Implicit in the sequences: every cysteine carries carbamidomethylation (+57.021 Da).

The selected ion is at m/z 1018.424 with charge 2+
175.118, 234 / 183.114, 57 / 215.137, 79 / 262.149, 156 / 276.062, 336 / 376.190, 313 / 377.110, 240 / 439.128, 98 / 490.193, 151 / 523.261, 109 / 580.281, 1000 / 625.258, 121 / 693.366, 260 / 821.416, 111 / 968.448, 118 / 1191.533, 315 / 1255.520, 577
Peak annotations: y1 +R = 175.118 | y2 +S = 262.149 | y3 +N = 376.190 | y4 +F = 523.261 | y5 +G = 580.281 | y6 +I = 693.366 | y7 +Q = 821.416 | y8 +M[Oxidation] = 968.448 | y11 +GDD = 1255.520 | b2 +LT = 215.137 | b4 +CD = 490.193 | y11-64 = 1191.533 | int(CD) = 276.062 | int(TCD) = 377.110 | int(CDY) = 439.128
Proposed peptide: LTCDYQGDDM[Oxidation]QIGFNSR
Match confidence: confident
Modified residues: oxidation on M10 | Theoretical neutral mass: 2034.8411 Da | Explained intensity: 96% | Cleavages seen: 11 of 16 | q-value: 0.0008 | Precursor neutral mass: 2034.833 Da

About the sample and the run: The protein sample was treated with trypsin for digestion. Data acquired on Q Exactive.